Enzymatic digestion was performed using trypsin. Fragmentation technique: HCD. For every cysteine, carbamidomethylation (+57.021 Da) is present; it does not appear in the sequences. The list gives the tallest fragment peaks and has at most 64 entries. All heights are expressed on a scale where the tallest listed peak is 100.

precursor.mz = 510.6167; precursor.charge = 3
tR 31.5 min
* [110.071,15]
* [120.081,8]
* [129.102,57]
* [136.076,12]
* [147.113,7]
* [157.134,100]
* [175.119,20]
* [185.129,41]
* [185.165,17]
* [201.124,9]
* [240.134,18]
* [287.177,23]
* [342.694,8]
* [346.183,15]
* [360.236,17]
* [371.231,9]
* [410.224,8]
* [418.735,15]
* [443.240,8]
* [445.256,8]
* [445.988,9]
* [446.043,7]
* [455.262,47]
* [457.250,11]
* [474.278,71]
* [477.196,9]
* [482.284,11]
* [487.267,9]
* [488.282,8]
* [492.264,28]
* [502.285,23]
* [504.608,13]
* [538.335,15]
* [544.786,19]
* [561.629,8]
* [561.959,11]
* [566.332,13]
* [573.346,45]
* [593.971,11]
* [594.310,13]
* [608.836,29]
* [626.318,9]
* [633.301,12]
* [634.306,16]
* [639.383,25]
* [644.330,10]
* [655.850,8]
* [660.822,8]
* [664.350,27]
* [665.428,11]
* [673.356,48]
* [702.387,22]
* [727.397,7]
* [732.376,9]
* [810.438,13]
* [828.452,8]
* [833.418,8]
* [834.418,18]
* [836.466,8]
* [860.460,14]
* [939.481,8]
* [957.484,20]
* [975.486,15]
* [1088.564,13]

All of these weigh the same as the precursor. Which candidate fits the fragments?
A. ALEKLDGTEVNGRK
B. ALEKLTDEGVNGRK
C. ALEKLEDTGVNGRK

ALEKLDGTEVNGRK, candidate A.

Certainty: 99%
Peaks accounted for: 129.102 = y1-H2O | 147.113 = y1 | 157.134 = a2 | 185.129 = b2 | 287.177 = y5++ | 342.694 = y6-H2O++ | 360.236 = y3 | 371.231 = internal-LEK | 457.250 = y4-NH3 | 474.278 = y4 | 504.608 = precursor-H2O+++ | 544.786 = y10++ | 573.346 = y5 | 608.836 = y11++ | 664.350 = y12-H2O++ | 673.356 = y12++ | 702.387 = y6 | 727.397 = b7 | 810.438 = b8-H2O | 828.452 = b8 | 860.460 = y8 | 939.481 = b9-H2O | 957.484 = b9 | 975.486 = y9 | 1088.564 = y10